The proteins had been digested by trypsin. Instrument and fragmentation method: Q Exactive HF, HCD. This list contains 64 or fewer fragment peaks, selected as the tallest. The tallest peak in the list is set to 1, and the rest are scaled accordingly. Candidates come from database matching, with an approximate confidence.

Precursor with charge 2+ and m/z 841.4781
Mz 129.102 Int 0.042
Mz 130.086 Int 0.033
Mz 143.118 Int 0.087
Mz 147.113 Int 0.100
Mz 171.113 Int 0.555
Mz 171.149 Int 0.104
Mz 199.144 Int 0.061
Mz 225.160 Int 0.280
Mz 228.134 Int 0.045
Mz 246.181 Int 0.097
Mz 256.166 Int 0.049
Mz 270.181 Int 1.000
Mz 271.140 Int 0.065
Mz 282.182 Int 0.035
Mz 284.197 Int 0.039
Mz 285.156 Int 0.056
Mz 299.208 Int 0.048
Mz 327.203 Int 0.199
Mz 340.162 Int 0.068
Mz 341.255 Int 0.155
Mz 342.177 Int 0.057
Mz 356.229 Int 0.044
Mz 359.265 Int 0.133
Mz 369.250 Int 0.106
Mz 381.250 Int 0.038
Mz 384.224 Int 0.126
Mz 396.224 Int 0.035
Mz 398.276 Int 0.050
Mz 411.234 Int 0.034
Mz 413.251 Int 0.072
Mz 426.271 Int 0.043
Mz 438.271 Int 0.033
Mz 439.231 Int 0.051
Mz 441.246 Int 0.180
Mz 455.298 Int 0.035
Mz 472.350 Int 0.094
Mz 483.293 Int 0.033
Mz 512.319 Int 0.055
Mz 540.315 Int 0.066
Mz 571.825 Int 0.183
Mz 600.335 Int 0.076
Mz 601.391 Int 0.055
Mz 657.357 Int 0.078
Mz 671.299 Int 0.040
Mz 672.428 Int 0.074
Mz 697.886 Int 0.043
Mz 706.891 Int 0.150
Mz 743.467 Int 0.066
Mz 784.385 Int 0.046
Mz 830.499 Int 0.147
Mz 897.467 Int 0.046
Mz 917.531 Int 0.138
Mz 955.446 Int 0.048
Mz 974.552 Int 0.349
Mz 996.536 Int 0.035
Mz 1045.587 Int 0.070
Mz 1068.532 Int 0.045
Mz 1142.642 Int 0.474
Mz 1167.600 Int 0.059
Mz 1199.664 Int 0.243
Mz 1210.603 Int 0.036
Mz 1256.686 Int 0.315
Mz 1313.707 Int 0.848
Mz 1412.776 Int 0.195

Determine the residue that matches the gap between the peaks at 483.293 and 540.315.
The separation is 57.022, consistent with glycine (G) at residue mass 57.021.

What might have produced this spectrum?
VAVVGGGPAGSSAAEILVK, probability 0.99

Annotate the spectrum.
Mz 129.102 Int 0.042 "y1-H2O"
Mz 130.086 Int 0.033 "y1-NH3"
Mz 143.118 Int 0.087 "a2"
Mz 147.113 Int 0.100 "y1"
Mz 171.113 Int 0.555 "b2"
Mz 171.149 Int 0.104 "internal-VV-CO"
Mz 199.144 Int 0.061 "internal-VV"
Mz 225.160 Int 0.280 "n/a"
Mz 228.134 Int 0.045 "n/a"
Mz 246.181 Int 0.097 "y2"
Mz 256.166 Int 0.049 "internal-VVG"
Mz 270.181 Int 1.000 "b3"
Mz 271.140 Int 0.065 "internal-VGGG"
Mz 282.182 Int 0.035 "n/a"
Mz 284.197 Int 0.039 "n/a"
Mz 285.156 Int 0.056 "n/a"
Mz 299.208 Int 0.048 "n/a"
Mz 327.203 Int 0.199 "internal-AVVG"
Mz 340.162 Int 0.068 "n/a"
Mz 341.255 Int 0.155 "y3-H2O"
Mz 342.177 Int 0.057 "n/a"
Mz 356.229 Int 0.044 "n/a"
Mz 359.265 Int 0.133 "y3"
Mz 369.250 Int 0.106 "b4"
Mz 381.250 Int 0.038 "n/a"
Mz 384.224 Int 0.126 "n/a"
Mz 396.224 Int 0.035 "n/a"
Mz 398.276 Int 0.050 "a5"
Mz 411.234 Int 0.034 "n/a"
Mz 413.251 Int 0.072 "n/a"
Mz 426.271 Int 0.043 "b5"
Mz 438.271 Int 0.033 "n/a"
Mz 439.231 Int 0.051 "n/a"
Mz 441.246 Int 0.180 "n/a"
Mz 455.298 Int 0.035 "a6"
Mz 472.350 Int 0.094 "y4"
Mz 483.293 Int 0.033 "b6"
Mz 512.319 Int 0.055 "a7"
Mz 540.315 Int 0.066 "b7"
Mz 571.825 Int 0.183 "y12^2"
Mz 600.335 Int 0.076 "y13^2"
Mz 601.391 Int 0.055 "y5"
Mz 657.357 Int 0.078 "y15^2"
Mz 671.299 Int 0.040 "n/a"
Mz 672.428 Int 0.074 "y6"
Mz 697.886 Int 0.043 "y16-H2O^2"
Mz 706.891 Int 0.150 "y16^2"
Mz 743.467 Int 0.066 "y7"
Mz 784.385 Int 0.046 "n/a"
Mz 830.499 Int 0.147 "y8"
Mz 897.467 Int 0.046 "n/a"
Mz 917.531 Int 0.138 "y9"
Mz 955.446 Int 0.048 "n/a"
Mz 974.552 Int 0.349 "y10"
Mz 996.536 Int 0.035 "n/a"
Mz 1045.587 Int 0.070 "y11"
Mz 1068.532 Int 0.045 "n/a"
Mz 1142.642 Int 0.474 "y12"
Mz 1167.600 Int 0.059 "n/a"
Mz 1199.664 Int 0.243 "y13"
Mz 1210.603 Int 0.036 "b15"
Mz 1256.686 Int 0.315 "y14"
Mz 1313.707 Int 0.848 "y15"
Mz 1412.776 Int 0.195 "y16"

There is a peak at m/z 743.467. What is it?
At m/z 743.467: y7, corresponding to the last 7 residues (AAEILVK), charge 1+.

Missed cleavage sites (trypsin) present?
Count: 0.

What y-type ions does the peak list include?
y1, y2, y3, y4, y5, y6, y7, y8, y9, y10, y11, y12, y13, y14, y15 and y16.